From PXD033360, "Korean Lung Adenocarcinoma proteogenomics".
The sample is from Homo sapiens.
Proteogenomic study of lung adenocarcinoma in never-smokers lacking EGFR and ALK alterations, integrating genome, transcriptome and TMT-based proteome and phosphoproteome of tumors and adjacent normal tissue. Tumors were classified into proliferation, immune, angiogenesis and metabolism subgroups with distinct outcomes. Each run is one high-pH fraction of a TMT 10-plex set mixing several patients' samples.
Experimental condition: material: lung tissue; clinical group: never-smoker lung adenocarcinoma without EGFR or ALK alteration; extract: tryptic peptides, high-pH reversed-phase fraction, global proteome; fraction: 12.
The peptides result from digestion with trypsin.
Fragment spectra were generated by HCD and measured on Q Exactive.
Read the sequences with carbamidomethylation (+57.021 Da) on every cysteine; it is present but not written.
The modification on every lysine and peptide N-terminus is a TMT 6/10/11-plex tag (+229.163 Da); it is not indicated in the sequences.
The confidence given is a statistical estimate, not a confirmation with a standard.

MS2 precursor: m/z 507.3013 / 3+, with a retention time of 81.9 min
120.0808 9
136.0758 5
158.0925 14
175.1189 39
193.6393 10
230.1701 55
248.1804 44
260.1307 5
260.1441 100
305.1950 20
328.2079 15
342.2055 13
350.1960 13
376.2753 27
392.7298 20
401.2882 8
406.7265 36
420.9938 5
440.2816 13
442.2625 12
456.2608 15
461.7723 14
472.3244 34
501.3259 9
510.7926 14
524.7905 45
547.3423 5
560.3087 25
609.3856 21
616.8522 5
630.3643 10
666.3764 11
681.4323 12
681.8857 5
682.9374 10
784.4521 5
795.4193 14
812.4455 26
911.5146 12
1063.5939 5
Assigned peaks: y1-NH3 158.0925 | y1 175.1189 | b1^2 193.6393 | intact tag 230.1701 | y5^2 305.1950 | b4^2 342.2055 | y3 401.2882 | b5^2 406.7265 | b2-NH3 440.2816 | b6^2 456.2608 | y4 472.3244 | b7^2 524.7905 | b8^2 560.3087 | y5 609.3856 | b9^2 616.8522 | b4-NH3 666.3764 | a5 784.4521 | b5-NH3 795.4193 | b5 812.4455 | b6 911.5146 | y9 1063.5939
What it could be:
1. RAPEEVHALLR (confident, 99%)
PTMs: only the fixed ones
Formula: C64[13C]4H115N20[15N]O18
Mass error: -0.8 ppm
Backbone bonds with an ion: 9 of 10
Measured neutral mass: 1518.882 Da
Order not fixed by the main ion series: P3-E4